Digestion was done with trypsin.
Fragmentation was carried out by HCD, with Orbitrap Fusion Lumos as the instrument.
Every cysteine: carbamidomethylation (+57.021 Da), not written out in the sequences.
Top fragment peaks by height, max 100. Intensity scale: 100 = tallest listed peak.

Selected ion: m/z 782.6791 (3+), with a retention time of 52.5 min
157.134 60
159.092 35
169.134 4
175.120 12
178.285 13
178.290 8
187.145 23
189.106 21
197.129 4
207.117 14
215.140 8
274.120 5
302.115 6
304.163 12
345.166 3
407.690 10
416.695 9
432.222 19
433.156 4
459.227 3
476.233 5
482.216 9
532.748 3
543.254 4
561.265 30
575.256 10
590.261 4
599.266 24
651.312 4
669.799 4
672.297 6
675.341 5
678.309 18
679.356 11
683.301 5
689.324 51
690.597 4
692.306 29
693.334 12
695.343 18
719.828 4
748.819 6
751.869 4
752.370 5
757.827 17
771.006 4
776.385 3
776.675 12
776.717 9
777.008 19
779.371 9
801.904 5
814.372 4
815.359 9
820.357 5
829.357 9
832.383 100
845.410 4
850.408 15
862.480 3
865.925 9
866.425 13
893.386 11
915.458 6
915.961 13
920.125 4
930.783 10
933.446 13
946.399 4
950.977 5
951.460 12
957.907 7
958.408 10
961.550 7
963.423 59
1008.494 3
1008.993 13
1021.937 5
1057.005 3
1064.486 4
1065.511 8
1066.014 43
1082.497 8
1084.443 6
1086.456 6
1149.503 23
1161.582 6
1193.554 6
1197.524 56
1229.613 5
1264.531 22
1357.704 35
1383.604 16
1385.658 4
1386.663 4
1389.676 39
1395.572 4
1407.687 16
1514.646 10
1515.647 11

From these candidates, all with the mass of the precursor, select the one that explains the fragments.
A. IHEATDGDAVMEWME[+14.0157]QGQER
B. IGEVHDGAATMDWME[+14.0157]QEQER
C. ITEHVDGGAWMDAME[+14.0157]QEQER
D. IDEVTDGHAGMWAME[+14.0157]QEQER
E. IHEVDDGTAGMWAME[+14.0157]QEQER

Which one? B, IGEVHDGAATMDWME[+14.0157]QEQER. The b and y ions that match come to 6 for A, 32 for B, 26 for C, 19 for D and 19 for E.

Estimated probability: 90%
Identified fragments: immonium W at 159.092, y1 at 175.120, internal DW-CO at 274.120, internal DW at 302.115, y2 at 304.163, y5 2+ at 345.166, y6-H2O 2+ at 407.690, y6 2+ at 416.695, y3 at 432.222, internal MDW at 433.156, b10 2+ at 476.233, y7 2+ at 482.216, b11-H2O 2+ at 532.748, y4-H2O at 543.254, y4 at 561.265, y8 2+ at 575.256, b12-H2O 2+ at 590.261, b12 2+ at 599.266, b6 at 651.312, y5-NH3 at 672.297, b13-H2O 2+ at 683.301, y5 at 689.324, b13 2+ at 692.306, y11 2+ at 748.819, b14 2+ at 757.827, precursor-H2O 3+ at 776.675, precursor-NH3 3+ at 777.008, b8 at 779.371, y6-H2O at 814.372, y6-NH3 at 815.359, b15-H2O 2+ at 820.357, b15 2+ at 829.357, y6 at 832.383, b9 at 850.408, b16 2+ at 893.386, b10-H2O at 933.446, y7-NH3 at 946.399, b10 at 951.460, b17 2+ at 957.907, b17 2+ isotope at 958.408, y7 at 963.423, b18 2+ at 1021.937, b11-H2O at 1064.486, b11 at 1082.497, b19 2+ at 1086.456, y8 at 1149.503, b12 at 1197.524, y9 at 1264.531, b13 at 1383.604, y10 at 1395.572, b14 at 1514.646, b14 isotope at 1515.647